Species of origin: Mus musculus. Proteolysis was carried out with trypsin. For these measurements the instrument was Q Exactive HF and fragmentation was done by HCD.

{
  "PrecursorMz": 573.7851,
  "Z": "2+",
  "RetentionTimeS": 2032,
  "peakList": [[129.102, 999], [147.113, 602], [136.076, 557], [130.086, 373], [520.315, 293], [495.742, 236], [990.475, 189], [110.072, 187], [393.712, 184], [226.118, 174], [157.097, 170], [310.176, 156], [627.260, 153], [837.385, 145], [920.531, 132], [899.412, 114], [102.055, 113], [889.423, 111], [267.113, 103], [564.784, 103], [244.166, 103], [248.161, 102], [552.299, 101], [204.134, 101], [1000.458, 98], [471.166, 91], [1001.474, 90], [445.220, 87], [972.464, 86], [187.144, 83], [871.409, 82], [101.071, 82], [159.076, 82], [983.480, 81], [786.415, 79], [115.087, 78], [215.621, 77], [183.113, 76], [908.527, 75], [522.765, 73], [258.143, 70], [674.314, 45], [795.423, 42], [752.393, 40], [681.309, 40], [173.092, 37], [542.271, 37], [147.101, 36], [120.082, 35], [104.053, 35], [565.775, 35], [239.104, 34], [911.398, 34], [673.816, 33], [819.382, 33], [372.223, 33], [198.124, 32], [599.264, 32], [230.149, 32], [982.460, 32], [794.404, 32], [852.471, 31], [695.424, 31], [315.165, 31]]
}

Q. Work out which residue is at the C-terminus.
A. Lysine, i.e. K.

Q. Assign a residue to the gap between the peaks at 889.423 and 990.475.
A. gap=101.052; residue=threonine (T); residue mass=101.048

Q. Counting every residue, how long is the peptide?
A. 10 amino acid residues.

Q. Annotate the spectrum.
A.
  102.055 Imm-E
  110.072 Imm-H
  129.102 a2
  130.086 y1-NH3
  136.076 Imm-Y
  147.113 y1
  157.097 b2
  230.149 a3
  258.143 b3
  310.176 y2
  393.712 y6 2+
  445.220 y7 2+
  471.166 internal TCHE
  495.742 y8 2+
  520.315 y4
  564.784 precursor-H2O 2+
  599.264 a6
  627.260 b6
  786.415 y6
  819.382 b8-H2O
  837.385 b8
  871.409 y7-H2O
  889.423 y7
  972.464 y8-H2O
  990.475 y8
  1000.458 b9

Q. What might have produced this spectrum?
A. GVTCHEPLYK 0.99

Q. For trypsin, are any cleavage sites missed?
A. There are none.

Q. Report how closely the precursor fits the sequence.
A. The theoretical m/z is 573.7842, which gives an error of +1.5 ppm.